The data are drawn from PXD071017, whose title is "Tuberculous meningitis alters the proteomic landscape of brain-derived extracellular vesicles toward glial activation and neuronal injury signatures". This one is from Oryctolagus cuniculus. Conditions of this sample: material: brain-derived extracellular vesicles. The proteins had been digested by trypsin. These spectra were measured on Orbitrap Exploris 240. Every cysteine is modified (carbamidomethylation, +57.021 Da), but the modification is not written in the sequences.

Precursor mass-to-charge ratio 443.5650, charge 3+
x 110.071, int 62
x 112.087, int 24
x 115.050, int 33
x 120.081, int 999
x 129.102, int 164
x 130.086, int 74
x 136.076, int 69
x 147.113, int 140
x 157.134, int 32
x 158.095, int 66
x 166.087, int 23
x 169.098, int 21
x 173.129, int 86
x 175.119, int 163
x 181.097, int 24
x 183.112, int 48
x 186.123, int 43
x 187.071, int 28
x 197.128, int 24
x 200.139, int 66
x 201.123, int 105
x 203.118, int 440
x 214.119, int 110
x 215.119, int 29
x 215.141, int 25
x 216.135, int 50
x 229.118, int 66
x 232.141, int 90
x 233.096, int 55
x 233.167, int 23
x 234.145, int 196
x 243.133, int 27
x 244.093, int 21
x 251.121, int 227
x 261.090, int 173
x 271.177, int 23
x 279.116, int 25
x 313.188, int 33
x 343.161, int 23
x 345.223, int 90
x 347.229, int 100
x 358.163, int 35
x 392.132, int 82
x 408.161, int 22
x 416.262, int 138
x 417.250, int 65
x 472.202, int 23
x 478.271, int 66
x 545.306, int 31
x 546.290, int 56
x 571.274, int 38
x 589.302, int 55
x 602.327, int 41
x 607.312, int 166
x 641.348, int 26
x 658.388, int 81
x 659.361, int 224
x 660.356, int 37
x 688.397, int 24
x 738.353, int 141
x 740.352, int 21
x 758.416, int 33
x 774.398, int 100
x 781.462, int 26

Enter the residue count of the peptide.
Length: 13 residues.

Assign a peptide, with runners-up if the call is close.
#1 VNVEEVGGEALGR, probability 99%

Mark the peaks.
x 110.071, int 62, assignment n/a
x 112.087, int 24, assignment Imm-R-NH3
x 115.050, int 33, assignment n/a
x 120.081, int 999, assignment n/a
x 129.102, int 164, assignment n/a
x 130.086, int 74, assignment n/a
x 136.076, int 69, assignment n/a
x 147.113, int 140, assignment n/a
x 157.134, int 32, assignment n/a
x 158.095, int 66, assignment y1-NH3
x 166.087, int 23, assignment n/a
x 169.098, int 21, assignment n/a
x 173.129, int 86, assignment n/a
x 175.119, int 163, assignment y1
x 181.097, int 24, assignment n/a
x 183.112, int 48, assignment n/a
x 186.123, int 43, assignment a2
x 187.071, int 28, assignment n/a
x 197.128, int 24, assignment n/a
x 200.139, int 66, assignment n/a
x 201.123, int 105, assignment n/a
x 203.118, int 440, assignment n/a
x 214.119, int 110, assignment b2
x 215.119, int 29, assignment n/a
x 215.141, int 25, assignment n/a
x 216.135, int 50, assignment n/a
x 229.118, int 66, assignment n/a
x 232.141, int 90, assignment y2
x 233.096, int 55, assignment n/a
x 233.167, int 23, assignment n/a
x 234.145, int 196, assignment n/a
x 243.133, int 27, assignment n/a
x 244.093, int 21, assignment n/a
x 251.121, int 227, assignment n/a
x 261.090, int 173, assignment n/a
x 271.177, int 23, assignment n/a
x 279.116, int 25, assignment n/a
x 313.188, int 33, assignment b3
x 343.161, int 23, assignment n/a
x 345.223, int 90, assignment y3
x 347.229, int 100, assignment n/a
x 358.163, int 35, assignment n/a
x 392.132, int 82, assignment n/a
x 408.161, int 22, assignment n/a
x 416.262, int 138, assignment y4
x 417.250, int 65, assignment n/a
x 472.202, int 23, assignment n/a
x 478.271, int 66, assignment n/a
x 545.306, int 31, assignment y5
x 546.290, int 56, assignment n/a
x 571.274, int 38, assignment b5
x 589.302, int 55, assignment n/a
x 602.327, int 41, assignment y6
x 607.312, int 166, assignment n/a
x 641.348, int 26, assignment n/a
x 658.388, int 81, assignment n/a
x 659.361, int 224, assignment n/a
x 660.356, int 37, assignment n/a
x 688.397, int 24, assignment n/a
x 738.353, int 141, assignment n/a
x 740.352, int 21, assignment n/a
x 758.416, int 33, assignment y8
x 774.398, int 100, assignment n/a
x 781.462, int 26, assignment n/a
Probably mixed in: FMEMLSK [z=2] - y1 147.113, y2 234.145, b2 279.116, y3 347.229, b3 408.161, y4 478.271, y5 607.312, y6 738.353